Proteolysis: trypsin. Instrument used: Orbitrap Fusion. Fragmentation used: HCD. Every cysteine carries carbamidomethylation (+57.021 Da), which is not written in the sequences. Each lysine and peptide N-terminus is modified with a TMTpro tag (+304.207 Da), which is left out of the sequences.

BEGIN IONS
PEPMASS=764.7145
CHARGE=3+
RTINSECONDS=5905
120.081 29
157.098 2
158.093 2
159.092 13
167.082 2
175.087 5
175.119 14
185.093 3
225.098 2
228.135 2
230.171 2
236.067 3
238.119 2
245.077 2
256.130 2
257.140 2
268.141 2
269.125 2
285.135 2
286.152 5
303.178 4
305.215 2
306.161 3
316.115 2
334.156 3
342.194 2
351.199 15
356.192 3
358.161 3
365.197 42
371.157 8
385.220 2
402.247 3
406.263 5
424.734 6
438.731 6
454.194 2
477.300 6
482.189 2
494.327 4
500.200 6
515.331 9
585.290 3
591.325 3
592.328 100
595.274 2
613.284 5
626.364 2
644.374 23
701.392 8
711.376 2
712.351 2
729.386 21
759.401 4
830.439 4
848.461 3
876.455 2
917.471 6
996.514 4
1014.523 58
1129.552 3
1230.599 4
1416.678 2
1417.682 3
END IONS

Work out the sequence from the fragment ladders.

With a charge of 3+, the precursor at m/z 764.7145 amounts to 2291.122 Da as a neutral molecule.

y series (read from the C-terminus; start 19.018, water plus a proton):
y1 175.119: +156.101 = R
y2 303.178: +128.059 = Q
y3 402.247: +99.069 = V
y4 515.331: +113.084 = L/I
y5 644.374: +129.043 = E
y6 759.401: +115.027 = D
y7 830.439: +71.038 = A
y8 917.471: +87.032 = S
y9 1014.523: +97.052 = P
y10 1129.552: +115.029 = D
y11 1230.599: +101.047 = T
y12 1416.678: +186.079 = W
From the last y ion to the intact peptide (MH+): 875.45 = an open gap

We read the b series from the N-terminus, starting from a proton (1.007):
b1 406.263: +405.256 = T with the terminal +304.21
b2 477.300: +71.037 = A
b3 592.328: +115.028 = D
b4 729.386: +137.058 = H
b5 876.455: +147.069 = F

Peptide: TADHFWTDPSADELVQR | calculated mass: 2291.114 Da. The ladders do not distinguish L from I.

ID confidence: 0.99
Labelled peaks: 120.08: Imm-F, 157.10: internal-PS-CO, 158.09: y1-NH3, 159.09: Imm-W, 167.08: internal-PS-H2O, 175.12: y1, 185.09: internal-PS, 228.14: internal-VQ, 238.12: internal-PSA-H2O, 245.08: internal-DE, 256.13: internal-PSA, 257.14: internal-HF-CO, 285.14: internal-HF, 286.15: y2-NH3, 303.18: y2, 305.22: tag ion, 306.16: internal-FW-CO, 316.12: internal-ADE, 334.16: internal-FW, 356.19: b4-H2O^2, 358.16: internal-DEL, 365.20: b4^2, 371.16: internal-DPSA, 385.22: y3-NH3, 402.25: y3, 406.26: b1, 438.73: b5^2, 477.30: b2, 500.20: internal-PSADE, 515.33: y4, 592.33: b3, 613.28: internal-PSADEL, 626.36: y5-H2O, 644.37: y5, 701.39: a4, 711.38: b4-H2O, 729.39: b4, 759.40: y6, 830.44: y7, 848.46: a5, 876.46: b5, 917.47: y8, 996.51: y9-H2O, 1014.52: y9, 1129.55: y10, 1230.60: y11, 1416.68: y12, 1417.68: y12+i